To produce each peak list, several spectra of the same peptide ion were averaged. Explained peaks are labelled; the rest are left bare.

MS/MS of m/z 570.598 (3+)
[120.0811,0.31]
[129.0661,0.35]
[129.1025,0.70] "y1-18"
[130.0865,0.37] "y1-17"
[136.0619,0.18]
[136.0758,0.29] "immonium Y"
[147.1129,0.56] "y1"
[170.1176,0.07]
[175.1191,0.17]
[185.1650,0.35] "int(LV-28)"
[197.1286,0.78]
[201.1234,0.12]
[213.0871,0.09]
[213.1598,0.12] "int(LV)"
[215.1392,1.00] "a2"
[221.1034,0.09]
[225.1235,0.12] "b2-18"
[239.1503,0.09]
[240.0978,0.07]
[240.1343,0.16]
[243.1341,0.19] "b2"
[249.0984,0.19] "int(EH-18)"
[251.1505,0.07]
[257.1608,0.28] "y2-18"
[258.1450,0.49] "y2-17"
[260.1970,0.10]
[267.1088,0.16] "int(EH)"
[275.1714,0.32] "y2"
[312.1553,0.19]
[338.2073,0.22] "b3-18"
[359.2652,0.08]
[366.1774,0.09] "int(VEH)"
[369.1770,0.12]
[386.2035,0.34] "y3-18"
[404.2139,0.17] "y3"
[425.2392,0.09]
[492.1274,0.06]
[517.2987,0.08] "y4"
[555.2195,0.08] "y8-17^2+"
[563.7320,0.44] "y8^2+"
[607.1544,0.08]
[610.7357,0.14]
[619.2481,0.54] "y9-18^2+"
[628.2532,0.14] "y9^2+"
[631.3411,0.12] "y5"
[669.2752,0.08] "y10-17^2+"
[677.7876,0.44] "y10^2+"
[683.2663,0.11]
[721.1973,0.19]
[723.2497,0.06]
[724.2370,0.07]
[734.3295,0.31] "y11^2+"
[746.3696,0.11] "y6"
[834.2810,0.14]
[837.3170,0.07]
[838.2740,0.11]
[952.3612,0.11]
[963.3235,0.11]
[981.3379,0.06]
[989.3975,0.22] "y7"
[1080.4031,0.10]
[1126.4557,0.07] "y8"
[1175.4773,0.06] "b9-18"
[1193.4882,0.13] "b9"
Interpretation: EILVEHY(+79.97)DNIEQK
Certainty: almost certain, 99%
Modifications: phosphorylation on Y7 | Molecular formula: C72H113N18O28P | Species: Escherichia coli | Order not fixed by the main ion series: E1-I2

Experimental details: In terms of species, the sample is from Escherichia coli. Fragmentation used: HCD.